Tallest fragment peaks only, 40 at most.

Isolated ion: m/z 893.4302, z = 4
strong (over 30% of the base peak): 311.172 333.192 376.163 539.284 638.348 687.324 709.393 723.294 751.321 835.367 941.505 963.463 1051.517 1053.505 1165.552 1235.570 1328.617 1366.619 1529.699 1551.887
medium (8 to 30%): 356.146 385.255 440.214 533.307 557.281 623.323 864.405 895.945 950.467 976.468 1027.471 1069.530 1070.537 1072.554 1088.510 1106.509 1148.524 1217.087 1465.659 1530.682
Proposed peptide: KYSNDDTRPVALPWFWEHYNPEEYSIWK [very likely]
PTMs: none; Molecular formula: C169H228N40O47; Share of listed intensity explained: 33%; Cleavages seen: 8 of 27; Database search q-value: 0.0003; Order not fixed by the main ion series: K1-D6, T7-F15, W16-E17, P21-Y24, S25-I26, W27-K28
Identified fragments:
333.192,y_2
533.307,y_4
1051.517,y_8
1165.552,y_9
1328.617,y_10
723.294,b_6
895.945,b_15^2
1053.505,b_17^2
1148.524,y_9-NH3
356.146,internal PEE

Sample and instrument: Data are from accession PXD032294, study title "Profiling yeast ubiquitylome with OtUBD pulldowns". The sample comes from Saccharomyces cerevisiae. Experimental condition: material: whole cell lysate, affinity pulldown eluate; medium: YPD; time: mid-exponential phase. The digestion used trypsin. The mass spectrometer used for acquisition was Q Exactive.